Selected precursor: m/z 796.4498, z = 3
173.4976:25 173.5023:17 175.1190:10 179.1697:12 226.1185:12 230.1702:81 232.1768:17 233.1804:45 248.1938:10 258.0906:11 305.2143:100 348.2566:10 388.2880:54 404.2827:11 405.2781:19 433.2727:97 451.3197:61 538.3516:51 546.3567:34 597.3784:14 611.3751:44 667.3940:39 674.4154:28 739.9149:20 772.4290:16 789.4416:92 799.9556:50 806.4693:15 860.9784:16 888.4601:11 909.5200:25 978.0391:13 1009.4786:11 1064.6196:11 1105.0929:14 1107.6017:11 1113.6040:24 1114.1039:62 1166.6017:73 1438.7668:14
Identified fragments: 451.3197: y1 | 538.3516: y2 | 667.3940: y3 | 909.5200: y5 | 1166.6017: y7 | 799.9556: y8^2 | 978.0391: y11^2 | 433.2727: b1 | 546.3567: b2 | 674.4154: b3 | 789.4416: b4 | 611.3751: b5^2 | 739.9149: b7^2 | 860.9784: b9^2 | 405.2781: a1 | 258.0906: int(PC(cam)) | 305.2143: cleaved tag
Peptide call: (tmtpro)-QLQDK(tmtpro)PC(cam)LEESK(tmtpro)
Est. probability: 0.99
Modifications: a TMTpro tag on the N-terminus, a TMTpro tag on K5, carbamidomethylation on C7 and a TMTpro tag on K12; Chemical formula: C85[13C]21H178N20[15N]6O32S; Calculated monoisotopic mass: 2386.3348 Da; Precursor mass error: -3.0 ppm; Share of listed intensity explained: 60%; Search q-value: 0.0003; Precursor neutral mass: 2386.328 Da

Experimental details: Sample source (organism): Rattus norvegicus. The sample: material: whole brain. Digestion protease: trypsin. Which instrument and fragmentation? Orbitrap Fusion and HCD.